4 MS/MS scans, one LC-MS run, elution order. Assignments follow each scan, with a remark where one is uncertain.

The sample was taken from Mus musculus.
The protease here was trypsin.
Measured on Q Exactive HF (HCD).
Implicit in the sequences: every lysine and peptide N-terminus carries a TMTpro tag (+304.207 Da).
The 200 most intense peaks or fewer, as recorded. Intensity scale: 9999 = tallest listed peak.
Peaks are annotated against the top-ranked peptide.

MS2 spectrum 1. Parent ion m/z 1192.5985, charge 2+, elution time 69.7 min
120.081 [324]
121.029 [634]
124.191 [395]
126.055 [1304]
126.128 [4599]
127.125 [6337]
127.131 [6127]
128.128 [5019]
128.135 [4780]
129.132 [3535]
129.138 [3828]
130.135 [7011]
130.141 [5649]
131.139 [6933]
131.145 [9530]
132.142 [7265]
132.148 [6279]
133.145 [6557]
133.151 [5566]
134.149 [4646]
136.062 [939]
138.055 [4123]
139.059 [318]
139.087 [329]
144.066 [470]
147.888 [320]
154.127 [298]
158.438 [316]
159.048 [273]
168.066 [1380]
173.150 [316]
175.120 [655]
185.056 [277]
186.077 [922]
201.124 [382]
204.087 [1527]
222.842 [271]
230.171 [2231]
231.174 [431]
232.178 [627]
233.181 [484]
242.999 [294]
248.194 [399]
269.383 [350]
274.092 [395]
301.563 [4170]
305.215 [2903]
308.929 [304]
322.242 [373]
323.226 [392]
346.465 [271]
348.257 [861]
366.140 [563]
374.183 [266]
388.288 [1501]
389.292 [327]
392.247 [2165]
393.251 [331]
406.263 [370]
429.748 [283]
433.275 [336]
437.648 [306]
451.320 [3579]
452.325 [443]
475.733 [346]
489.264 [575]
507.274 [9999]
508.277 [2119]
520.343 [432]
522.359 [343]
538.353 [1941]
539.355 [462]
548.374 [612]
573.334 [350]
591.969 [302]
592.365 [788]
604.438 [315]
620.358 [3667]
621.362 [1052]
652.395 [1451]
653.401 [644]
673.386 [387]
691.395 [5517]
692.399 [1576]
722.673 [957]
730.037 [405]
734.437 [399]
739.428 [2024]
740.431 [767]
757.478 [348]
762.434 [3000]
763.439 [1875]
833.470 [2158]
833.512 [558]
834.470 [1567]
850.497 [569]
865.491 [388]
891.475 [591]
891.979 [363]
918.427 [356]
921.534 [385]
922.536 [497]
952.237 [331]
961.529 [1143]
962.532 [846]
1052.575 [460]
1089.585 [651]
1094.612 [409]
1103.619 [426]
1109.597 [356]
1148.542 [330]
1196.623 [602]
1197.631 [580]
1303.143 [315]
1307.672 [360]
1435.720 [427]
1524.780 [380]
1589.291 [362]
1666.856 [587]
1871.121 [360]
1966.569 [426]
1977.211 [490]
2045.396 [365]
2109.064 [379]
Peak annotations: y1 +K = 451.320 | y2 +S = 538.353 | y3 +N = 652.395 | y4 +S = 739.428 | b1 +S = 392.247 | b2 +D = 507.274 | b3 +I = 620.358 | b4 +A = 691.395 | b5 +A = 762.434 | b6 +A = 833.470 | b7 +Q = 961.529 | b8 +Q = 1089.585 | y2-H2O = 520.343 | y6-H3PO4 = 921.534 | y7-H3PO4 = 1052.575 | y8-H3PO4 = 1109.597 | y9-H3PO4 = 1196.623 | b2-H2O = 489.264 | b4-H2O = 673.386 | a3 = 592.365 | a5 = 734.437 | LS internal = 201.124 | whole tag = 305.215 | tag reporter = 126.128 | tag reporter = 127.125 | tag reporter = 127.131 | tag reporter = 128.128 | tag reporter = 128.135 | tag reporter = 129.132 | tag reporter = 129.138 | tag reporter = 130.135 | tag reporter = 130.141 | tag reporter = 131.139 | tag reporter = 131.145 | tag reporter = 132.142 | tag reporter = 132.148 | tag reporter = 133.145 | tag reporter = 133.151 | tag reporter = 134.149 | b1 isotope = 393.251 | y1 isotope = 452.325 | b2 isotope = 508.277 | y2 isotope = 539.355 | b3 isotope = 621.362 | y3 isotope = 653.401 | b4 isotope = 692.399 | y4 isotope = 740.431 | b5 isotope = 763.439 | b6 isotope = 834.470 | y6-H3PO4 isotope = 922.536 | b7 isotope = 962.532 | y9-H3PO4 isotope = 1197.631
Peptide: SDIAAAQQSGMS(+79.97)LSNSK with an M+1 precursor
Confidence: 95%
Source protein: Septin 8 (Septin8, B1AQZ0)

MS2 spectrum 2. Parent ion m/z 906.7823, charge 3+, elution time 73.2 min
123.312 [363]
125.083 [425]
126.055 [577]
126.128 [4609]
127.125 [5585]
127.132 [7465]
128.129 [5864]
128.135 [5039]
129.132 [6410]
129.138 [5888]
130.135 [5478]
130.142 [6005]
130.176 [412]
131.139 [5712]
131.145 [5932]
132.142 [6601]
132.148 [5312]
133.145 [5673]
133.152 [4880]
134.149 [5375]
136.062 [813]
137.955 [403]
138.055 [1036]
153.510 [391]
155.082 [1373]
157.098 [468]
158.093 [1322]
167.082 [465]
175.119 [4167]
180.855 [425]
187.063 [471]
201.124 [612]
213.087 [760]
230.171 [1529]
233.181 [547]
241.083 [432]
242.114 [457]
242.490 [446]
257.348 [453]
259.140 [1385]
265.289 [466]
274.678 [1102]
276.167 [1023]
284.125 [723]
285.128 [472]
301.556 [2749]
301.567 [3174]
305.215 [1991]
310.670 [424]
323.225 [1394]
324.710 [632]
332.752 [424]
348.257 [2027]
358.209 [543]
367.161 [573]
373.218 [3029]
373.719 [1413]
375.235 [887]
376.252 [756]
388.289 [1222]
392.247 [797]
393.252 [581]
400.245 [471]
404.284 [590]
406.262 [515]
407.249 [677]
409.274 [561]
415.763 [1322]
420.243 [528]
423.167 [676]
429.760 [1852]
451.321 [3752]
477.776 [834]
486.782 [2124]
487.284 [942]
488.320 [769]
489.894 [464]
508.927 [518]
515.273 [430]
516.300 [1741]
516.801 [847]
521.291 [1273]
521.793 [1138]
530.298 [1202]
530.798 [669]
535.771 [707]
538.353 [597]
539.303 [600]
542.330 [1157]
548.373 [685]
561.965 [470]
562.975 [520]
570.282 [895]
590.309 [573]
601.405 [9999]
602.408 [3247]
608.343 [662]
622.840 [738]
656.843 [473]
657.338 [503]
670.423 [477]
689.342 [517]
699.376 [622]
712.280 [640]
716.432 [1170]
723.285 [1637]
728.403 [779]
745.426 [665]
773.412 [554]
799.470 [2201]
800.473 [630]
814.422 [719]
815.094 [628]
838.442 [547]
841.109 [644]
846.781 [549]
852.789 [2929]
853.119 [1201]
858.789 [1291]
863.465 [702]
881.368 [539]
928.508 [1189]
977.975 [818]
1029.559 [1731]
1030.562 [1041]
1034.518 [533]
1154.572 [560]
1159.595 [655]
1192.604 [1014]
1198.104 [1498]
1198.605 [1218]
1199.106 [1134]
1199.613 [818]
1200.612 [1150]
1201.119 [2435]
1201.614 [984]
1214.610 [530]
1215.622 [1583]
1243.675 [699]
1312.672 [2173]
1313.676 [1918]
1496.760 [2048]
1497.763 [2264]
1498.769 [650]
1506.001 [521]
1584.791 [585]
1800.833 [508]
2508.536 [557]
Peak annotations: y1 +R = 175.119 | y2 +T = 276.167 | y3 +V = 375.235 | y4 +L = 488.320 | y5 +L = 601.405 | y6 +D = 716.432 | y7 +M(+15.99) = 863.465 | b1 +S = 392.247 | b2++ +R = 274.678 | b6++ = 535.771 | y1-NH3 = 158.093 | y2-NH3 = 259.140 | y3-NH3 = 358.209 | y7-CH4SO = 799.470 | y8-CH4SO = 928.508 | y9-CH4SO = 1029.559 | y11-CH4SO = 1215.622 | y12-CH4SO = 1312.672 | y14-CH4SO = 1496.760 | b4-H3PO4 = 745.426 | b4-H3PO4++ = 373.218 | b5-H3PO4++ = 429.760 | b6-H3PO4++ = 486.782 | b7-H3PO4++ = 530.298 | b7-H2O++ = 570.282 | b9-H3PO4 = 1243.675 | b11-H3PO4++ = 699.376 | b13-H3PO4++ = 814.422 | SPG internal = 242.114 | PGE internal = 284.125 | whole tag = 305.215 | tag reporter = 126.128 | tag reporter = 127.125 | tag reporter = 127.132 | tag reporter = 128.129 | tag reporter = 128.135 | tag reporter = 129.132 | tag reporter = 129.138 | tag reporter = 130.135 | tag reporter = 130.142 | tag reporter = 131.139 | tag reporter = 131.145 | tag reporter = 132.142 | tag reporter = 132.148 | tag reporter = 133.145 | tag reporter = 133.152 | tag reporter = 134.149 | b4-H3PO4++ isotope = 373.719 | b6-H3PO4++ isotope = 487.284 | b7-H3PO4++ isotope = 530.798 | y5 isotope = 602.408 | y7-CH4SO isotope = 800.473 | y9-CH4SO isotope = 1030.562 | y12-CH4SO isotope = 1313.676 | y14-CH4SO isotope = 1497.763 | y14-CH4SO 2nd isotope = 1498.769
Peptide: SRQS(+79.97)LNSPSPGETEM(+15.99)DLLVTR with an M+1 precursor
Confidence: 99%

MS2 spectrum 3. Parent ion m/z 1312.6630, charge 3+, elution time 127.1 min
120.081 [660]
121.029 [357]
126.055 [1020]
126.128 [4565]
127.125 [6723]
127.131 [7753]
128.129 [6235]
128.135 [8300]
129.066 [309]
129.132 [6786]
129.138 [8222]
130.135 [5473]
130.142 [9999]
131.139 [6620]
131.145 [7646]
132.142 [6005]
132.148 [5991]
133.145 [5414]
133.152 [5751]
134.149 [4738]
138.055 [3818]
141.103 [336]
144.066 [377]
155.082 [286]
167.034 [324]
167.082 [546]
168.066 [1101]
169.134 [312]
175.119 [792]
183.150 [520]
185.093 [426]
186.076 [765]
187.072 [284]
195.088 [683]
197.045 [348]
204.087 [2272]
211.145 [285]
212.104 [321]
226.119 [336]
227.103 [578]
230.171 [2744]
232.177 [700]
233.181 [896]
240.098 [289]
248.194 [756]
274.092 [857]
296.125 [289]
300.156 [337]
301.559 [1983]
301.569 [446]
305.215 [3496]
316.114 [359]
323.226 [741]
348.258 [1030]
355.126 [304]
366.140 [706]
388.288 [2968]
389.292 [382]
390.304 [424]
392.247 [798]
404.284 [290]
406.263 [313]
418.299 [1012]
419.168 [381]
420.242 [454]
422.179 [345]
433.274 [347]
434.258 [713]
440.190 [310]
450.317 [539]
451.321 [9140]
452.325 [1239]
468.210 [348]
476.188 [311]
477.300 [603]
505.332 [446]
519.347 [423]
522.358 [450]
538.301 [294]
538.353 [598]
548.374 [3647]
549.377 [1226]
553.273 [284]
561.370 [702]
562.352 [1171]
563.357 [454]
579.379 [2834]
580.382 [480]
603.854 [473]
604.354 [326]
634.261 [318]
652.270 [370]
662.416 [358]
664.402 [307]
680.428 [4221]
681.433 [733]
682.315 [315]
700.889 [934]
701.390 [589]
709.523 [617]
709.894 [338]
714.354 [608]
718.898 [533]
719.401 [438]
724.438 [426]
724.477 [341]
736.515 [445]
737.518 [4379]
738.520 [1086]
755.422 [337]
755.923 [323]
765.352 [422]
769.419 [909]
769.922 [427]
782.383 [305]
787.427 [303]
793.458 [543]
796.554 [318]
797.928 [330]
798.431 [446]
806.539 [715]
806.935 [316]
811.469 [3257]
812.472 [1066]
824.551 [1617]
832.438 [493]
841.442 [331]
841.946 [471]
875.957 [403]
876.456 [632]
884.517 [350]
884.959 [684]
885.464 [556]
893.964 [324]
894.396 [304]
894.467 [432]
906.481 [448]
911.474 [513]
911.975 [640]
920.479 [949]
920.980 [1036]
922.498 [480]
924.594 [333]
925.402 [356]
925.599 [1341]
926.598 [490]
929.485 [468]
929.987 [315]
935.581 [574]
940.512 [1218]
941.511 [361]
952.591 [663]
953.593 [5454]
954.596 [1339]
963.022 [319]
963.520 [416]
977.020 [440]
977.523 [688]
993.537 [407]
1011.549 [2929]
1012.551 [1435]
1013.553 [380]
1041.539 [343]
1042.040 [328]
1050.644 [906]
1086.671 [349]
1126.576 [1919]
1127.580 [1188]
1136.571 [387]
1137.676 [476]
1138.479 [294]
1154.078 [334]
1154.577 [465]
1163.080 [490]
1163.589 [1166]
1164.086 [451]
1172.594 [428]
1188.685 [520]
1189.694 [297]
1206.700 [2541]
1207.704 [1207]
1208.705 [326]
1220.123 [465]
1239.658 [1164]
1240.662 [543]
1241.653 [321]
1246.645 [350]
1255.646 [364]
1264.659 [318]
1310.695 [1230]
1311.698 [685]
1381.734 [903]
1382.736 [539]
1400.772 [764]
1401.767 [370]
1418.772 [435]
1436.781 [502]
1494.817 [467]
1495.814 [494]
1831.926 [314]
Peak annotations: y1 +K = 451.321 | y2 +Q = 579.379 | y3 +T = 680.428 | y4 +M = 811.469 | y5 +E = 940.512 | y6 +A = 1011.549 | y7 +D = 1126.576 | y8 +L = 1239.658 | y9 +A = 1310.695 | y10 +A = 1381.734 | y11 +L = 1494.817 | b1 +K = 737.518 | b2 +S = 824.551 | b3 +E = 953.593 | b3++ = 477.300 | b4 +P = 1050.644 | b5 +S = 1137.676 | y2-H2O = 561.370 | y2-NH3 = 562.352 | y3-H2O = 662.416 | y4-H2O = 793.458 | y5-H2O = 922.498 | y6-H2O = 993.537 | b2-H2O = 806.539 | b3-H2O = 935.581 | b6-H3PO4 = 1206.700 | b6-H3PO4++ = 603.854 | b8-H3PO4 = 1418.772 | b8-H3PO4++ = 709.894 | b10-H3PO4++ = 806.935 | b12-H3PO4++ = 893.964 | b13-H3PO4++ = 929.485 | a1 = 709.523 | a2 = 796.554 | a3 = 925.599 | PS-H2O internal = 167.082 | PS internal = 185.093 | DA internal = 187.072 | HG internal = 195.088 | EP internal = 227.103 | DLA internal = 300.156 | DAE internal = 316.114 | whole tag = 305.215 | tag reporter = 126.128 | tag reporter = 127.125 | tag reporter = 127.131 | tag reporter = 128.129 | tag reporter = 128.135 | tag reporter = 129.132 | tag reporter = 129.138 | tag reporter = 130.135 | tag reporter = 130.142 | tag reporter = 131.139 | tag reporter = 131.145 | tag reporter = 132.142 | tag reporter = 132.148 | tag reporter = 133.145 | tag reporter = 133.152 | tag reporter = 134.149 | y1 isotope = 452.325 | y2-NH3 isotope = 563.357 | y2 isotope = 580.382 | b6-H3PO4++ isotope = 604.354 | y3 isotope = 681.433 | b1 isotope = 738.520 | y4 isotope = 812.472 | b12-H3PO4++ isotope = 894.467 | a3 isotope = 926.598 | b13-H3PO4++ isotope = 929.987 | y5 isotope = 941.511 | b3 isotope = 954.596 | y6 isotope = 1012.551 | y6 2nd isotope = 1013.553 | y7 isotope = 1127.580 | b6-H3PO4 isotope = 1207.704 | b6-H3PO4 2nd isotope = 1208.705 | y8 isotope = 1240.662 | y9 isotope = 1311.698 | y10 isotope = 1382.736 | y11 isotope = 1495.814
Peptide: KSEPSS(+79.97)PDHGSSAIEQDLAALDAEMTQK with an M+1 precursor
Confidence: 40%
Other contenders: KSEPSSPDHGS(+79.97)SAIEQDLAALDAEMTQK with an M+1 precursor (30%); KSEPSSPDHGSS(+79.97)AIEQDLAALDAEMTQK with an M+1 precursor (25%)
Same sequence; the site is what is uncertain.

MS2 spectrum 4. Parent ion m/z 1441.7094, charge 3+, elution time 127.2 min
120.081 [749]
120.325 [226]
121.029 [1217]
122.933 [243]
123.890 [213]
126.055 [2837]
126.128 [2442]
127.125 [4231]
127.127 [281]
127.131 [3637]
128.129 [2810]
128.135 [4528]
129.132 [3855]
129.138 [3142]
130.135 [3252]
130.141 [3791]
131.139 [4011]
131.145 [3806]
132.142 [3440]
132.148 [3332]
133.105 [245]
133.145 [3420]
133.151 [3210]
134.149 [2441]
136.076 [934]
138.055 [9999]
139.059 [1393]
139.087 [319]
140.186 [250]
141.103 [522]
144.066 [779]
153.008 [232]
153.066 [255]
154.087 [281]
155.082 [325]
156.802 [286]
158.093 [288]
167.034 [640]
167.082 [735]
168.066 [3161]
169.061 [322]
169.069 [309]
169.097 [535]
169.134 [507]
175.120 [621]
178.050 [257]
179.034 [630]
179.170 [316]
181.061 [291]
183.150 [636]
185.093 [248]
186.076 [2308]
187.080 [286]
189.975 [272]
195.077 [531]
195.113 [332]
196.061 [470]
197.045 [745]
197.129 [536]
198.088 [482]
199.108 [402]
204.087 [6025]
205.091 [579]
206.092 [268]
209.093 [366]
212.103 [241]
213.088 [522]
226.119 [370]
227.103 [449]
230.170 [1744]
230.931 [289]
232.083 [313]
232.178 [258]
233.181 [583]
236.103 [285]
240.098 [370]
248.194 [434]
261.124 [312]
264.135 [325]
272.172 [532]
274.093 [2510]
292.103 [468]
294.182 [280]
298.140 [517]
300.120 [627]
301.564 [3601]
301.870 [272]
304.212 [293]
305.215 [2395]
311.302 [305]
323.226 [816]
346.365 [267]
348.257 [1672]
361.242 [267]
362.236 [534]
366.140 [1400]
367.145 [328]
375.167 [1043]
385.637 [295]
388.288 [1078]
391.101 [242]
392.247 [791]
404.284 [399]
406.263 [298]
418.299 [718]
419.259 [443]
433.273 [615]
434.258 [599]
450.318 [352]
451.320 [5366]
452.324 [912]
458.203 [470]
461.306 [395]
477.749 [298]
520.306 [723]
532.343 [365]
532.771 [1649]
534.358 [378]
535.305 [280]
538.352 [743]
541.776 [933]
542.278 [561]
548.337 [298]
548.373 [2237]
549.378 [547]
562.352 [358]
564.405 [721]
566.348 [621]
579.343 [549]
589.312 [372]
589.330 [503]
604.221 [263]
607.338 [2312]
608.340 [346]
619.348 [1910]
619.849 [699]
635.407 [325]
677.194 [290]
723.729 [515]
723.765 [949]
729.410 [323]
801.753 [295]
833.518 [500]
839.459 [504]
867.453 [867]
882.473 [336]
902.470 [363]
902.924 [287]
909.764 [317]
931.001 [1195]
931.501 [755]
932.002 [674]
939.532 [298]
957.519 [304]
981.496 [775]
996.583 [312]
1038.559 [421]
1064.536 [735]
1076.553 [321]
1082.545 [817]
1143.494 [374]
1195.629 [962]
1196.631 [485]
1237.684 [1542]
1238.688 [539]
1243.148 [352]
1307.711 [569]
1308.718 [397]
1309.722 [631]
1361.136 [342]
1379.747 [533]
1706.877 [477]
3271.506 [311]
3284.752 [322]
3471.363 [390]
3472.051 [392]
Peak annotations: y1 +K = 451.320 | y2 +P = 548.373 | y4 +RE = 833.518 | y5 +Y = 996.583 | y8 +PGS = 1237.684 | y8++ = 619.348 | b1 +G = 362.236 | b2 +G = 419.259 | b3 +T = 520.306 | b4 +S = 607.338 | b6 +PY = 867.453 | b7 +N = 981.496 | b8 +T = 1082.545 | b9 +L = 1195.629 | b11 +IA = 1379.747 | y13-H3PO4++ = 882.473 | y14-H3PO4++ = 931.001 | b4-H2O = 589.330 | b8-H2O = 1064.536 | a4 = 579.343 | a6 = 839.459 | PPV internal = 294.182 | PYN internal = 375.167 | imm F = 120.081 | imm Y = 136.076 | whole tag = 305.215 | tag reporter = 126.128 | tag reporter = 127.125 | tag reporter = 127.127 | tag reporter = 127.131 | tag reporter = 128.129 | tag reporter = 128.135 | tag reporter = 129.132 | tag reporter = 129.138 | tag reporter = 130.135 | tag reporter = 130.141 | tag reporter = 131.139 | tag reporter = 131.145 | tag reporter = 132.142 | tag reporter = 132.148 | tag reporter = 133.145 | tag reporter = 133.151 | tag reporter = 134.149 | y1 isotope = 452.324 | y2 isotope = 549.378 | b4 isotope = 608.340 | y8++ isotope = 619.849 | y14-H3PO4++ isotope = 931.501 | y14-H3PO4++ 2nd isotope = 932.002 | b9 isotope = 1196.631 | y8 isotope = 1238.688
Peptide: GGTSPYNTLIAESVGFNPSS(+79.97)PPVFNS(+79.97)PGSYREPK with an M+1 precursor
Confidence: 55%
Other contenders: GGTSPYNTLIAES(+79.97)VGFNPSSPPVFNS(+79.97)PGSYREPK with an M+1 precursor (20%); GGTSPYNTLIAESVGFNPS(+79.97)SPPVFNS(+79.97)PGSYREPK with an M+1 precursor (15%)
Same sequence; the site is what is uncertain.
Source protein: Adhesion G protein-coupled receptor L1 (Adgrl1, Q80TR1)